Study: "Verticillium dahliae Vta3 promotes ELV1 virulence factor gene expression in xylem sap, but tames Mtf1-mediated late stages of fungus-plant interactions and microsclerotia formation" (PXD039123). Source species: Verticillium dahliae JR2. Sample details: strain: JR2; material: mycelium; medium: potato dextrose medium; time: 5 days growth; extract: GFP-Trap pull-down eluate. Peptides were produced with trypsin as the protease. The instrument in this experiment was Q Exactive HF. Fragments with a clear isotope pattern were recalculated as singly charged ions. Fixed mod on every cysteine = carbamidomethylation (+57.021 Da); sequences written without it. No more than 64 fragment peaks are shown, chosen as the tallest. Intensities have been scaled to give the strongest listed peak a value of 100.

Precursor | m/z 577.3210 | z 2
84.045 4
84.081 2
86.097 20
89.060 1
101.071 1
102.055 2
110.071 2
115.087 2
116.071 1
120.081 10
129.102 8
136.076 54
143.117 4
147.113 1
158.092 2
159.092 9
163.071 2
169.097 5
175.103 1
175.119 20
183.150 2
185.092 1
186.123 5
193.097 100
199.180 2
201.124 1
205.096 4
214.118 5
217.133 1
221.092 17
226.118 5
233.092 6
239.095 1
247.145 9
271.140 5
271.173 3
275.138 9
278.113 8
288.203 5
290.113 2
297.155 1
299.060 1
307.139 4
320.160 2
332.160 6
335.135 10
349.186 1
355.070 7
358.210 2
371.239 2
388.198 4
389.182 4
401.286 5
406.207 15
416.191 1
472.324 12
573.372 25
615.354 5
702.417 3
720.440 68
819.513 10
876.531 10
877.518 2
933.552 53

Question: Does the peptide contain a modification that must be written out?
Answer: No, none.

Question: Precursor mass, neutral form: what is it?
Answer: 1152.627 Da, where the mass equals 2 times (m/z − 1.00728).

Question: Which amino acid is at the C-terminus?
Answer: Arginine, symbol R.

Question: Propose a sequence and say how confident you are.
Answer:
#1 GYGGVFTALLR | 0.99

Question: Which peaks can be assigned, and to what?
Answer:
mz,ion
86.097,imm. L/I
120.081,imm. F
136.076,imm. Y
158.092,y1-NH3
175.119,y1
193.097,a2
214.118,int. GGV
221.092,b2
247.145,int. VF
271.173,y2-NH3
278.113,b3
288.203,y2
307.139,a4
320.160,int. FTA
335.135,b4
401.286,y3
416.191,b5-H2O
472.324,y4
573.372,y5
720.440,y6
819.513,y7
876.531,y8
933.552,y9

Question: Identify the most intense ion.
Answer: The m/z 193.097 peak is a2, meaning the first 2 residues (GY), charge 1+, minus CO.

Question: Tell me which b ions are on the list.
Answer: b2, b3 and b4.